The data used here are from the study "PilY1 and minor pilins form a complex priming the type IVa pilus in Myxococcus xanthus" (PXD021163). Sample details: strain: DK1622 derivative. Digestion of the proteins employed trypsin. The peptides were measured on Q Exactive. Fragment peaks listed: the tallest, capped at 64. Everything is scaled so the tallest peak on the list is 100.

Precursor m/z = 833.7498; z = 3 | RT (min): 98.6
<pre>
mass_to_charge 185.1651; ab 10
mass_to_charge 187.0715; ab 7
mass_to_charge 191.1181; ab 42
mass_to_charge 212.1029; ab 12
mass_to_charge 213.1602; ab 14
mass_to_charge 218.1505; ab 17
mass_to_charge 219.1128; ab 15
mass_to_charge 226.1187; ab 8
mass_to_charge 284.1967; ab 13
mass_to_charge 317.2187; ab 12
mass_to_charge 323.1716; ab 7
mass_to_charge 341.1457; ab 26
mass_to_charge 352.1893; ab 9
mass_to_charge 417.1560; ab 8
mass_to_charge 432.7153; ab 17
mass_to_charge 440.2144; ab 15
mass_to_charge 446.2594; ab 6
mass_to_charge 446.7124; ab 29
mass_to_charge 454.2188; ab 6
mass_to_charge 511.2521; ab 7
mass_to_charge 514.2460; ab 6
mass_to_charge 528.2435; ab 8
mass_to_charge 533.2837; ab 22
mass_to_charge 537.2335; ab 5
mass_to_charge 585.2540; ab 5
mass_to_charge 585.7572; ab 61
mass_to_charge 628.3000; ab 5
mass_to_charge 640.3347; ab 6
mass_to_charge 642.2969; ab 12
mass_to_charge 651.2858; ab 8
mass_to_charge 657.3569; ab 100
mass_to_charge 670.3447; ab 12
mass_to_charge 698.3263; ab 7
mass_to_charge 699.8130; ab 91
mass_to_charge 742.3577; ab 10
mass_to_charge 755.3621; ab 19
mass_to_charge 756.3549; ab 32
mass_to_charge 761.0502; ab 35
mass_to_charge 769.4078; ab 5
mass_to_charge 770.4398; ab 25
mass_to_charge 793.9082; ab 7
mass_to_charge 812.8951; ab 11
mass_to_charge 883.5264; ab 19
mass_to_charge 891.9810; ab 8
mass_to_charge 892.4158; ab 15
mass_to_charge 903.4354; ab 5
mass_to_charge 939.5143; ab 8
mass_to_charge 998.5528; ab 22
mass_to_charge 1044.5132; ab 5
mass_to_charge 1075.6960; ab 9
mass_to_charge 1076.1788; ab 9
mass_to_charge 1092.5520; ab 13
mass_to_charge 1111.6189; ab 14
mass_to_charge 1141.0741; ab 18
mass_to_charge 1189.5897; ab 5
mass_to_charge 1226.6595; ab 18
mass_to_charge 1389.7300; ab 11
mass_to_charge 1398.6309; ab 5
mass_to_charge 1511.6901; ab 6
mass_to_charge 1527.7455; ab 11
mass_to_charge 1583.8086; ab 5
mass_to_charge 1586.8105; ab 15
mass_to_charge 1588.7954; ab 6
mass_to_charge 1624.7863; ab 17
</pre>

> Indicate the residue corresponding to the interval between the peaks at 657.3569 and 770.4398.
The residue mass of leucine or isoleucine (L/I) is 113.0841, which matches the gap of 113.0829.

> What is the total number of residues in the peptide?
Residues: 22.

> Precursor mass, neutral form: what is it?
2498.228 Da, found by subtracting 1.00728 from the m/z and multiplying the difference by 3.

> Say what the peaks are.
mz,ion
218.1505,y(2) +AK
317.2187,y(3) +V
446.2594,y(4) +E
657.3569,y(6) +PN
770.4398,y(7) +L
883.5264,y(8) +L
998.5528,y(9) +D
1226.6595,y(11) +DL
1389.7300,y(12) +Y
1583.8086,y(14) +GH
1092.5520,y(19)²⁺
1141.0741,y(20)²⁺ +P
761.0502,y(20)³⁺
219.1128,b(2) +AF
640.3347,y(6)-NH3
191.1181,a(2)
323.1716,int(PPQ)
341.1457,int(PNE)
440.2144,int(PNEV)
511.2521,int(PNEVA)
585.2540,int(PPQMM)

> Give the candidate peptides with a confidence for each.
AFPPQMMLGHYDLDLLPNEVAK
Conf.: very high
Runners-up: nothing close